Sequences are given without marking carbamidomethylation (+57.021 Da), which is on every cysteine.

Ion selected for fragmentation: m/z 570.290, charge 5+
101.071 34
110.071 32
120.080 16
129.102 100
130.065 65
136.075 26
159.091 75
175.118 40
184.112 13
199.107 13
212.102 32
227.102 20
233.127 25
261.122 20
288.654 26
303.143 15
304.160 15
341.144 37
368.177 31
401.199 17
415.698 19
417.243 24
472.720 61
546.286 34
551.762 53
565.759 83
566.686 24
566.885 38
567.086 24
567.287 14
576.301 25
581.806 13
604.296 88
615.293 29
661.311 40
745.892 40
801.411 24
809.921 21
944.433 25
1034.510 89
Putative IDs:
#1 YRFHPENWVQGTAVKPYIDELER	99%
Formula: C131H191N35O37; Theoretical neutral mass: 2846.4140 Da; Intensity explained: 76%; Bond coverage: 13 of 22; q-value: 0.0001; Order not fixed by the main ion series: Y1-H4, P5-E6, G11-V14, P16-I18
Fragment assignments:
101.071 34 Imm-Q
110.071 32 Imm-H
120.080 16 Imm-F
129.102 100 ?
130.065 65 ?
136.075 26 Imm-Y
159.091 75 Imm-W
175.118 40 y1
184.112 13 ?
199.107 13 int(PE-CO)
212.102 32 ?
227.102 20 int(PE)
233.127 25 int(PY-CO)
261.122 20 int(PY)
288.654 26 ?
303.143 15 b2-NH3
304.160 15 y2
341.144 37 int(PEN)
368.177 31 ?
401.199 17 ?
415.698 19 b6^2
417.243 24 y3
472.720 61 b7^2
546.286 34 y4
551.762 53 ?
565.759 83 b8^2
566.686 24 precursor-H2O^5
566.885 38 precursor-NH3^5
567.086 24 precursor-NH3^5 iso1
567.287 14 precursor-NH3^5 iso2
576.301 25 a4
581.806 13 y9^2
604.296 88 b4
615.293 29 b9^2
661.311 40 y5
745.892 40 y13^2
801.411 24 y14-NH3^2
809.921 21 y14^2
944.433 25 b7
1034.510 89 y8

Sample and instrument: organism=Brugia malayi. Recorded for this sample: material: whole worms; time: adult male; treatment: PNGase F deglycosylation in 18O water; extract: total tryptic peptides (no enrichment). Proteins were subjected to digestion with trypsin. The experiment used Q Exactive as its mass spectrometer.